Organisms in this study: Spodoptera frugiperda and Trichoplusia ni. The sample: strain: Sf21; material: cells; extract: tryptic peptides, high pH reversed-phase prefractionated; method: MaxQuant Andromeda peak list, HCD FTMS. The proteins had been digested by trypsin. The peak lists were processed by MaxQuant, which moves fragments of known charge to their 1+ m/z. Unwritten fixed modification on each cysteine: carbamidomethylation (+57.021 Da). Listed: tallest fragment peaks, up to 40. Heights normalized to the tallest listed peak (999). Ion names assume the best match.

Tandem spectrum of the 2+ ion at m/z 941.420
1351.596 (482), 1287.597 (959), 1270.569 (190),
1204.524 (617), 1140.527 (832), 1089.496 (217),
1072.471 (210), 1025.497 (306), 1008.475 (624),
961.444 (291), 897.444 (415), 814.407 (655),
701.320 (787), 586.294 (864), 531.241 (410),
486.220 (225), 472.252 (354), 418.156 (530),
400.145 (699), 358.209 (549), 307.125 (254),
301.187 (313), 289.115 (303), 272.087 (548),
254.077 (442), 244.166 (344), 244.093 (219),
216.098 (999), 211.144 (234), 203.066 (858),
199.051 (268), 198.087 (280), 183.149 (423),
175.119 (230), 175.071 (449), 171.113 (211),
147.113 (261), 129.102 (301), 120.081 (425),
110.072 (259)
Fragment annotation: y1 +K = 147.113, y2 +P = 244.166, y3 +G = 301.187, y4 +G = 358.209, y5 +N = 472.252, y6 +N = 586.294, y7 +D = 701.320, y8 +L = 814.407, y9 +M[Oxidation] = 961.444, y10 +Q = 1089.496, y11 +D = 1204.524, y12 +F = 1351.596, b2 +DS = 203.066, b4 +SQ = 418.156, b5 +L = 531.241, y1-H2O = 129.102, y9-CH4SO = 897.444, y10-CH4SO = 1025.497, y10-NH3 = 1072.471, y11-CH4SO = 1140.527, y12-CH4SO = 1287.597, b3-H2O = 272.087, b4-H2O = 400.145, a2 = 175.071, internal SQ-H2O = 198.087, internal SQ = 216.098, internal DQ = 244.093, imm F = 120.081
Putative IDs:
1. DSSQLFDQM[Oxidation]LDNNGGPK | very strong
PTMs: oxidation on M9
Elemental formula: C77H120N22O31S
Theoretical neutral mass: 1880.8211 Da
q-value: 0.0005
Precursor neutral mass: 1880.825 Da